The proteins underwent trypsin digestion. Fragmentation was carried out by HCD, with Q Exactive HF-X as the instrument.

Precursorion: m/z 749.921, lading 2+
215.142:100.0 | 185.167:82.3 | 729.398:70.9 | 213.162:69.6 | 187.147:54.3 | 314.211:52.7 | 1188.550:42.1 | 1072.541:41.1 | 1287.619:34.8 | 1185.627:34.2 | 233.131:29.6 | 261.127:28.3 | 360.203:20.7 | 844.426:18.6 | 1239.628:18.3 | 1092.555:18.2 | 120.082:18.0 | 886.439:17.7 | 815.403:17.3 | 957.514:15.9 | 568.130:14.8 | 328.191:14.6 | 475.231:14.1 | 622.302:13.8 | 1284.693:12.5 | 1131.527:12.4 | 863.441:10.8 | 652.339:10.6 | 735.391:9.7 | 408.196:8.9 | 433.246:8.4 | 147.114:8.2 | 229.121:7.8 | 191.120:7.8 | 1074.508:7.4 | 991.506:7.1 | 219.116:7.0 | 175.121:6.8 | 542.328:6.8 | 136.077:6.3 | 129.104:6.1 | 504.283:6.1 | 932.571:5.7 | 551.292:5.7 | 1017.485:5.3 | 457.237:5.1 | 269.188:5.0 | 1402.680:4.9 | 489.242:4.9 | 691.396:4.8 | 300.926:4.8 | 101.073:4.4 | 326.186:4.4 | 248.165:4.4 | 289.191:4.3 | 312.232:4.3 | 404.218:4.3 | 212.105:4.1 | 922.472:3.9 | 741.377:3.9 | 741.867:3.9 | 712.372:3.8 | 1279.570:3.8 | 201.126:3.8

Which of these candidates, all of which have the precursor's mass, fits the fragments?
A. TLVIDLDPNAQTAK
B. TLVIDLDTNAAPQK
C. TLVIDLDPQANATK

TLVIDLDPQANATK (C).

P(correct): 0.99
Explained peaks:
101.073 imm. Q
129.104 y1-H2O
147.114 y1
187.147 a2
201.126 internal ID-CO
215.142 b2
229.121 internal ID
248.165 y2
314.211 b3
328.191 internal VID
433.246 y4
457.237 internal IDLD
504.283 y5
542.328 b5
712.372 y7-NH3
729.398 y7
844.426 y8
957.514 y9
1072.541 y10
1185.627 y11
1284.693 y12
Likely co-fragmented peptide: VIVGGGMAYTFDAAK, charge 2, m/z 750.39; its peaks: b2 213.162, y3 289.191, b3 312.232, y4 404.218, y5 551.292, y6 652.339, y7 815.403, y8 886.439, y9 1017.485, y10 1074.508, y11 1131.527, y12 1188.550, y13 1287.619